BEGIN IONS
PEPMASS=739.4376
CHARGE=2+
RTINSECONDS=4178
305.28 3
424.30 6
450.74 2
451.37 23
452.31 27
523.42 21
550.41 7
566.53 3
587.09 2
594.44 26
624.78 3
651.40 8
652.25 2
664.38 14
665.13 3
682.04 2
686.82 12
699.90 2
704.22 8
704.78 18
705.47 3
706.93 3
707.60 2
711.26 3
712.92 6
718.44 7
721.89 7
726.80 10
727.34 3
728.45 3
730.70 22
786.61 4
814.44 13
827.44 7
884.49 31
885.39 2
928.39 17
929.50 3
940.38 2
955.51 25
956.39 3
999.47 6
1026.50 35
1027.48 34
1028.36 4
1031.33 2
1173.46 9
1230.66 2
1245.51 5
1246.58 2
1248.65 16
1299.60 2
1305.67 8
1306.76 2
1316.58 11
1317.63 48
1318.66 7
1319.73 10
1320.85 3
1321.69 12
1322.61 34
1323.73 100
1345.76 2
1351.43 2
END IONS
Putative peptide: (+304.21)-FAAGYNVK(+304.21)
Probability: 99%
Other contenders: none close
PTMs: a TMTpro tag on the N-terminus and a TMTpro tag on K8
Chemical formula: C57[13C]14H110N12[15N]4O17
Calculated monoisotopic mass: 1476.8586 Da
Bond coverage: 7 of 7
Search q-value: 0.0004
Measured neutral mass: 1476.861 Da
Order taken from the database: none
Peaks accounted for: {"a1": 424.30, "y1": 451.37, "b1": 452.31, "b2": 523.42, "y2": 550.41, "a3": 566.53, "b3": 594.44, "b4": 651.40, "b4 iso1": 652.25, "y3": 664.38, "prec-H2O++": 730.70, "b5": 814.44, "y4": 827.44, "y5": 884.49, "y5 iso1": 885.39, "b6": 928.39, "b6 iso1": 929.50, "y6": 955.51, "y6 iso1": 956.39, "y7": 1026.50}

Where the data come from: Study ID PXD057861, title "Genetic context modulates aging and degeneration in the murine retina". Organism: Mus musculus. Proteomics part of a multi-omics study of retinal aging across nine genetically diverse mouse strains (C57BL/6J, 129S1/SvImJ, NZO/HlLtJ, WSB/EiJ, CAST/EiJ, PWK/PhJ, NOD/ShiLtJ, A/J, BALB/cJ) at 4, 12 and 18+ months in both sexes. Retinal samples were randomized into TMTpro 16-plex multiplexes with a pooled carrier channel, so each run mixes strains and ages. Experimental condition: material: retina; mixed conditions: nine mouse strains at 4, 12 and 18 months, both sexes, plus pooled carrier channel. Proteolytic enzyme: trypsin. Mass spectrometer: Orbitrap Eclipse. Fragmentation method: CID. Low-resolution MS/MS; allow 0.5 m/z on fragment masses.